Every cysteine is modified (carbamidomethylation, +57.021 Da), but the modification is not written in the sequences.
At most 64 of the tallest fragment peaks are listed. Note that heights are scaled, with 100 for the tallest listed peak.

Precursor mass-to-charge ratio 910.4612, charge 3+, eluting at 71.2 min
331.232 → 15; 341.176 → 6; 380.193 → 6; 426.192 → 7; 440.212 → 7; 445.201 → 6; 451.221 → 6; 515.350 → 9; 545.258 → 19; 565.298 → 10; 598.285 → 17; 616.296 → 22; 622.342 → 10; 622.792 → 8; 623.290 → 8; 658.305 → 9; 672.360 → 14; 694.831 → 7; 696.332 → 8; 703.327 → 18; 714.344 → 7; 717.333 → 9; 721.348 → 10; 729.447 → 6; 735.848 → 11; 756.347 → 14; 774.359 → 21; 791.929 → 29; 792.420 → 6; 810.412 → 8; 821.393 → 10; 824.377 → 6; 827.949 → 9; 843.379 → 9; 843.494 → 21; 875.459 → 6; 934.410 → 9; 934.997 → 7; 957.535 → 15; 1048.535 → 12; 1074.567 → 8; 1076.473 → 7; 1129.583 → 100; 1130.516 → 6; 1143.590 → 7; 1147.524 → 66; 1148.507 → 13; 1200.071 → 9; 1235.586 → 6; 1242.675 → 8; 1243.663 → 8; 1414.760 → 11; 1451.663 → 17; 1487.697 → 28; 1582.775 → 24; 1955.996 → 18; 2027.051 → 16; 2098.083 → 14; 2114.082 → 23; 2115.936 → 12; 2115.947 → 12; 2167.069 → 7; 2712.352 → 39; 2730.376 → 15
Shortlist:
1. AAAETTASASTNAPAATLGDNNDVLAALK (0.99)
Modified residues: none | Elemental formula: C113H189N33O45 | Calculated monoisotopic mass: 2728.3515 Da | Precursor mass error: +3.7 ppm | Intensity explained: 66% | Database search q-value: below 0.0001 | Observed mass: 2728.362 Da
What each peak is: 331.232 = y3, 426.192 = b5-H2O, 515.350 = y5, 545.258 = b6, 565.298 = y11²⁺, 598.285 = b7-H2O, 616.296 = b7, 672.360 = y13²⁺, 703.327 = b8, 729.447 = y7, 756.347 = b9-H2O, 774.359 = b9, 791.929 = y16²⁺, 843.379 = b10-H2O, 843.494 = y8, 875.459 = y18-H2O²⁺, 934.997 = y19²⁺, 957.535 = y9, 1048.535 = y22-H2O²⁺, 1076.473 = b12, 1129.583 = y11, 1130.516 = b13-NH3, 1143.590 = y24²⁺, 1147.524 = b13, 1242.675 = y12, 1414.760 = y14, 1487.697 = b17, 1582.775 = b18-H2O, 1955.996 = y20, 2027.051 = y21, 2114.082 = y22, 2115.947 = b23, 2167.069 = y23-H2O

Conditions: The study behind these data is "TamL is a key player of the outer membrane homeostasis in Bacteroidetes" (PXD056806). The sample was prepared from Flavobacterium johnsoniae. Sample conditions: medium: CYE medium. Enzymatic digestion was performed using trypsin. Spectrometer: timsTOF Pro.